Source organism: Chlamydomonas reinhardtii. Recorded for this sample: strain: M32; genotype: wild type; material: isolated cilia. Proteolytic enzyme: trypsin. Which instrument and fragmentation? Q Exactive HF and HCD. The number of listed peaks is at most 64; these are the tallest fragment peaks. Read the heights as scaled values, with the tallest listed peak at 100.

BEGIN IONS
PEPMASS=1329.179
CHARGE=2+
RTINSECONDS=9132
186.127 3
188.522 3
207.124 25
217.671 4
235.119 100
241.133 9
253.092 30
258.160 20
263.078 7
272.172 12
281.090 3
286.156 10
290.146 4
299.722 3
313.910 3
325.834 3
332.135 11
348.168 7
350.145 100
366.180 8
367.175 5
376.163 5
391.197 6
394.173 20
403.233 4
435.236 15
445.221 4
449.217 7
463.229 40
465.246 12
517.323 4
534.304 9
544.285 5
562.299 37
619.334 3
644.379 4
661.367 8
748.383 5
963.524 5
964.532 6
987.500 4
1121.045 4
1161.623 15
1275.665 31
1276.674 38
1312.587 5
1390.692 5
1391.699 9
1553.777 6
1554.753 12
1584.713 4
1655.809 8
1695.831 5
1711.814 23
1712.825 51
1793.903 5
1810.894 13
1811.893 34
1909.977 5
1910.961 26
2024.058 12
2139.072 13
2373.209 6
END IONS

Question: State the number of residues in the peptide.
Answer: Length: 23 residues.

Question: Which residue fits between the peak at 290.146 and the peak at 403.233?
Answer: The interval measures 113.087 and matches leucine or isoleucine (L/I), residue mass 113.084.

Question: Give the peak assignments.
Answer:
290.146,y2
403.233,y3
644.379,y5
963.524,y8
1161.623,y10
1275.665,y11
1390.692,y12
1553.777,y13
1711.814,y15
1810.894,y16
1909.977,y17
286.156,b2
748.383,b6
1793.903,y16-NH3
258.160,a2
964.532,y8 M+1
1276.674,y11 M+1

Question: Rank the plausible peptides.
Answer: WVPHDIVVGTYDNPTGYVQLIDR
Match confidence: 0.99

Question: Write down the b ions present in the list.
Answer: b2 and b6.